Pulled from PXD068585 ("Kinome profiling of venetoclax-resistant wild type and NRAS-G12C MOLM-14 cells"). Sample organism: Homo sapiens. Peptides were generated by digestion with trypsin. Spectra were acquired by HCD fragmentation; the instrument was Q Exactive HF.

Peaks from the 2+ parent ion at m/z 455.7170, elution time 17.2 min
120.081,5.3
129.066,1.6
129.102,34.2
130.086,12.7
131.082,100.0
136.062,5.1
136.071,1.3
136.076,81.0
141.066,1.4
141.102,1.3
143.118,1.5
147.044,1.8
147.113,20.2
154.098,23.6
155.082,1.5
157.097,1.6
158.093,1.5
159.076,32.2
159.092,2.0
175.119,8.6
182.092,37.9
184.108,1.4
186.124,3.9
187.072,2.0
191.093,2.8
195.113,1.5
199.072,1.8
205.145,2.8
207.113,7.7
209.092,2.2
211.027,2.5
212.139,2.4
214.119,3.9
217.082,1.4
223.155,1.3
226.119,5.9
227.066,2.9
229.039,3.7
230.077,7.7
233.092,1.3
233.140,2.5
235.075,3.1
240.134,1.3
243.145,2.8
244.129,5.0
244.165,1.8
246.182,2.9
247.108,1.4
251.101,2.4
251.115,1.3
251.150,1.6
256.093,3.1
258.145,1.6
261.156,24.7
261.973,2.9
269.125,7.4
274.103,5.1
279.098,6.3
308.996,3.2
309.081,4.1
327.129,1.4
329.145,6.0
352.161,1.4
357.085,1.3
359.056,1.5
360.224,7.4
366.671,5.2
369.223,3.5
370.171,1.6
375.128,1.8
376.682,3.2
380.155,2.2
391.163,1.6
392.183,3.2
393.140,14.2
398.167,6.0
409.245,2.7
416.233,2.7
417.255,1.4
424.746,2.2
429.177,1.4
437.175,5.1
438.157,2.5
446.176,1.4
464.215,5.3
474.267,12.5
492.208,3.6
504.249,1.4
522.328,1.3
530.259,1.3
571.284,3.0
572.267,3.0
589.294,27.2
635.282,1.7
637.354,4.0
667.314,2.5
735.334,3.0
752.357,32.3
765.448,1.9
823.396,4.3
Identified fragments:
  147.113 y1 +K
  261.156 y2 +N
  360.224 y3 +V
  474.267 y4 +N
  589.294 y5 +D
  752.357 y6 +Y
  376.682 y6++
  823.396 y7 +A
  159.076 b2 +SA
  129.102 y1-H2O
  130.086 y1-NH3
  243.145 y2-H2O
  244.129 y2-NH3
  571.284 y5-H2O
  572.267 y5-NH3
  735.334 y6-NH3
  141.066 b2-H2O
  131.082 a2
  186.124 int NV-CO
  214.119 int NV
  230.077 int DN
  251.101 int YD-CO
  279.098 int YD
  329.145 int DNV
  393.140 int YDN
  492.208 int YDNV
  136.076 imm. Y
Candidate: SAYDNVNK
Estimated confidence: secure, 99%
Modified residues: none
Mass error: +0.3 ppm
Protein: Mitogen-activated protein kinase 1 (MAPK1, P28482)
Protein's organism: Homo sapiens
Measured neutral mass: 909.419 Da
Specificity: one end was not made by the enzyme
Order not shown by the fragments: none